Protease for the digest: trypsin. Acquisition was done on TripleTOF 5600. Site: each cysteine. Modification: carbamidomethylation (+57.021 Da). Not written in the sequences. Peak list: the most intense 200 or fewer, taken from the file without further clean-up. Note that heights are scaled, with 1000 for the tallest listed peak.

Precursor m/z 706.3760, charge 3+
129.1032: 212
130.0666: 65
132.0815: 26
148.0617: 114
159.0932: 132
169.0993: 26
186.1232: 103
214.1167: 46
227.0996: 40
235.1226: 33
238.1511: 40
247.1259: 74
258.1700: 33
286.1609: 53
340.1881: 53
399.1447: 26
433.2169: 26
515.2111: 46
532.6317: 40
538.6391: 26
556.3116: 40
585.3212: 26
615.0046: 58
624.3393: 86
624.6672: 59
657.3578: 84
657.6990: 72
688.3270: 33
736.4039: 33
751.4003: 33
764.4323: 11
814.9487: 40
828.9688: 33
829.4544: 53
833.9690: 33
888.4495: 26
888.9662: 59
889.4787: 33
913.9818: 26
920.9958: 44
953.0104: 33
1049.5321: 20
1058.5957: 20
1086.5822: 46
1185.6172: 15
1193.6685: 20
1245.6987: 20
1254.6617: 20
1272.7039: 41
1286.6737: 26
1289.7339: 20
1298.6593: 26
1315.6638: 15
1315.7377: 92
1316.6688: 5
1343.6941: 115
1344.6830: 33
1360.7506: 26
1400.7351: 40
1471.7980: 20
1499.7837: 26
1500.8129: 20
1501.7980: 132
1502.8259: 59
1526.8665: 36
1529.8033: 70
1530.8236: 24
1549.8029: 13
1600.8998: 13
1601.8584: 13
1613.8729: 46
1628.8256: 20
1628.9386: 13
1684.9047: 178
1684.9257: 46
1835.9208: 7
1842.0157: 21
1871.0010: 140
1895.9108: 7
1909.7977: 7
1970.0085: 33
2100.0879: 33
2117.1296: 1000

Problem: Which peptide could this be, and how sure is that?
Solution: NVKPELLENRPHVSAWVE
Confidence in the match: confident, 99%

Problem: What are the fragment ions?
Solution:
y1	148.0617
imm W	159.0932
a2	186.1232
b2	214.1167
y2	247.1259
internal PEL	340.1881
b15-H2O²⁺	833.9690
y15²⁺	888.4495
b10	1193.6685
b11-H2O	1272.7039
b13	1526.8665
y13	1549.8029
b14	1613.8729
b15	1684.9047
b16	1871.0010

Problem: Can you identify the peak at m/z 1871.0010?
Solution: The signal at m/z 1871.0010 is annotated b16: the first 16 residues (NVKPELLENRPHVSAW), charge 1+.

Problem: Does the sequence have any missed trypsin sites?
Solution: Zero.